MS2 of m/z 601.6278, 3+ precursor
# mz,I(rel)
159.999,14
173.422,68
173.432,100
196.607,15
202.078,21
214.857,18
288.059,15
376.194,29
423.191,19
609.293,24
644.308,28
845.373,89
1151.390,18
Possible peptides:
#1 ESVSLAWGKPEQDGGSR, 0.60
#2 anything else, 0.40
Identified fragments:
- 376.194: y4
- 423.191: y8^2
- 644.308: y12^2
- 845.373: y8

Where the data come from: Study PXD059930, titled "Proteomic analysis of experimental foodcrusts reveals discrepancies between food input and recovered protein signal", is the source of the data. The digest was prepared with trypsin. Mass spectrometer: Orbitrap Fusion. Fragmentation method: HCD.